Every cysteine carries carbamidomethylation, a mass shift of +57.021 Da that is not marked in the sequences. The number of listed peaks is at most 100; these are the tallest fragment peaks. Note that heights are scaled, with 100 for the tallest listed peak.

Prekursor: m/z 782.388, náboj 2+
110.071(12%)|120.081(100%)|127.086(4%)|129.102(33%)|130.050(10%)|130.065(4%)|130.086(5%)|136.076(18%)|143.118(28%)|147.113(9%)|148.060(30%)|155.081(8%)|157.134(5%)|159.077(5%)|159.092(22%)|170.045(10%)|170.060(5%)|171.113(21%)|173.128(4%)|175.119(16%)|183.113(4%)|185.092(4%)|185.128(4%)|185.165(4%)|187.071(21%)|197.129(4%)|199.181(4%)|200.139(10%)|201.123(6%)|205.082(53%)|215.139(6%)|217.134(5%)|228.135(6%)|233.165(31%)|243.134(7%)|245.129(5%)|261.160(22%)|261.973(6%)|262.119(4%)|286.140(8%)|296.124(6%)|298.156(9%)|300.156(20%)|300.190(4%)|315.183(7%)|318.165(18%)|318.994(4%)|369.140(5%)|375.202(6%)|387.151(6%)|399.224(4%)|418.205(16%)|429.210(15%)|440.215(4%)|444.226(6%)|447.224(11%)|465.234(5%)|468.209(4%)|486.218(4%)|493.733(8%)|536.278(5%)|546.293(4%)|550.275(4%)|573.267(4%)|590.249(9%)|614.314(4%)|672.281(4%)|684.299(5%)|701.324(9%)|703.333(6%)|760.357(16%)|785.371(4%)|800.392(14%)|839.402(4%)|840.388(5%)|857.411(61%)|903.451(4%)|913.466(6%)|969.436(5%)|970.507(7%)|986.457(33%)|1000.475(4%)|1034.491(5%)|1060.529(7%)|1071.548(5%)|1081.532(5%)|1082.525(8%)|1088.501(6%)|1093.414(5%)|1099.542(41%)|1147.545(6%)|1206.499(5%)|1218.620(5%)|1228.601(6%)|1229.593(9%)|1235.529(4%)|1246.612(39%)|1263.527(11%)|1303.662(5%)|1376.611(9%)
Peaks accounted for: y1 at 148.060 | y2 at 205.082 | y3 at 318.165 | y4 at 465.234 | b2 at 315.183 | b3 at 444.226 | b4 at 573.267 | b5 at 701.324 | b6 at 800.392 | b7 at 857.411 | b7(2+) at 429.210 | b8 at 986.457 | b8(2+) at 493.733 | b9 at 1099.542 | b9(2+) at 550.275 | b10 at 1246.612 | y1-H2O at 130.050 | y2-H2O at 187.071 | y3-H2O at 300.156 | y4-H2O at 447.224 | b2-NH3 at 298.156 | b5-NH3 at 684.299 | b7-H2O at 839.402 | b7-NH3 at 840.388 | b8-NH3 at 969.436 | b9-H2O at 1081.532 | b9-NH3 at 1082.525 | b10-H2O at 1228.601 | b10-NH3 at 1229.593 | a9 at 1071.548 | a10 at 1218.620 | IG-CO internal at 143.118 | IG internal at 171.113 | QV-CO internal at 200.139 | EL-CO internal at 215.139 | QV internal at 228.135 | LF-CO internal at 233.165 | EL internal at 243.134 | LF internal at 261.160 | VGE internal at 286.140 | EEQ-H2O internal at 369.140 | EEQ internal at 387.151 | VGEL internal at 399.224 | EEQV internal at 486.218 | F immonium at 120.081 | W immonium at 159.092
Possible sequences:
1. WKEEQVGELFIGE | 0.99
Modifications: none
Formula: C72H106N16O23
Bonds covered: 11 of 12
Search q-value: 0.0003
Observed mass: 1562.761 Da
Residues whose order the peaks leave open: W1-K2

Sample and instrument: The protein sample was treated with trypsin for digestion. The measurements used Orbitrap Exploris 480 as the mass spectrometer and HCD for fragmentation.